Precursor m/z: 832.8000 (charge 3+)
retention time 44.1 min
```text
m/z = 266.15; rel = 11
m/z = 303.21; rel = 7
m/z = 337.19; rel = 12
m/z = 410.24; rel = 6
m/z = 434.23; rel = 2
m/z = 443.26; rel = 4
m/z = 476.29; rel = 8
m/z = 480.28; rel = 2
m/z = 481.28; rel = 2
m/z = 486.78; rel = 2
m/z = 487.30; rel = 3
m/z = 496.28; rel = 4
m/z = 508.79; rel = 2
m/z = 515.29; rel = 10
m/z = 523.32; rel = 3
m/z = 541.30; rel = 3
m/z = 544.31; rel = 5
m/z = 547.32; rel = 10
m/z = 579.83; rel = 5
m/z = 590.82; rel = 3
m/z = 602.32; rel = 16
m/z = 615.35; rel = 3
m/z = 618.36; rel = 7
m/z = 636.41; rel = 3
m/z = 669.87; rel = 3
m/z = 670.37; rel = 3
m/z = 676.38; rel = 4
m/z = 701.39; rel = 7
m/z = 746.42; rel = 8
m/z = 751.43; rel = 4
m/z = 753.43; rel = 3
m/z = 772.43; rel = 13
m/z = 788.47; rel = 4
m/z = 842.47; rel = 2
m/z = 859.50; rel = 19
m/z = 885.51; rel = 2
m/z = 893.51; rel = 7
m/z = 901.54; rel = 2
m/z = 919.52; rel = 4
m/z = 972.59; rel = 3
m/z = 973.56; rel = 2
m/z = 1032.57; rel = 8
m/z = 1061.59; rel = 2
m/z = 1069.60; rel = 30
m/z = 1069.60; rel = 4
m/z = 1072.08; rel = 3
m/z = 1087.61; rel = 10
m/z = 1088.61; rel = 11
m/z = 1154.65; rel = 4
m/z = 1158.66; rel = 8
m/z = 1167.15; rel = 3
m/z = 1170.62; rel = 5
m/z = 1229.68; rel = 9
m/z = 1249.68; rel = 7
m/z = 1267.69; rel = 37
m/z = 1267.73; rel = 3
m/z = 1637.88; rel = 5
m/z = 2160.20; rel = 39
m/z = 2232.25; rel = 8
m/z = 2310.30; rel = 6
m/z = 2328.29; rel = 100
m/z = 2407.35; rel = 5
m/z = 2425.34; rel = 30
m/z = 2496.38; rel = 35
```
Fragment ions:
| m/z | ion |
|---|---|
| 2328.29 | y23+ |
| 2160.20 | y21+ |
| 1267.69 | y12+ |
| 2496.38 | prec+ |
| 2425.34 | y24+ |
| 1069.60 | y10+ |
| 859.50 | b9+ |
| 602.32 | y5+ |
| 772.43 | y7+ |
| 337.19 | b4+ |
| 1088.61 | b11+ isotope |
| 266.15 | b3+ |
| 1087.61 | b11+ |
| 515.29 | y4+ |
| 547.32 | b6+ |
| 1229.68 | b13+ |
| 476.29 | int PPAPI |
| 746.42 | b8+ |
| 1158.66 | b12+ |
| 303.21 | y2+ |
| 618.36 | b7+ |
| 1249.68 | y12-H2O+ |
| 701.39 | y6+ |
| 410.24 | int PIAQ |
| 1637.88 | y16+ |
| 2407.35 | y24-H2O+ |
| 496.28 | int PTPSI |
| 1069.60 | b11-H2O+ |
| 443.26 | y8++ |
| 670.37 | y13++ isotope |
| 636.41 | int PIAQIL |
| 523.32 | int PIAQI |
| 669.87 | y13++ |
| 972.59 | b10+ |
| 1072.08 | y21-NH3++ |
| 434.23 | b5+ |
| 885.51 | y8+ |
| 486.78 | y9++ |
| 842.47 | b9-NH3+ |
Match: APPAPIAQILDAAPTPSIAVSPDRK (high, 99%)
Elemental formula: C112H186N30O34
Bonds covered: 21 of 24
Neutral mass: 2495.378 Da
Stretches of unproven order: P14-T15, P22-D23, R24-K25

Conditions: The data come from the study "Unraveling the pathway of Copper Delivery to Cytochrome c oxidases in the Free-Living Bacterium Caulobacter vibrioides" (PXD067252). This sample is of Caulobacter vibrioides NA1000 origin. Experimental condition: strain: NA1000; material: whole cells. Proteins were digested with trypsin. Measurements were performed with timsTOF Pro as the instrument.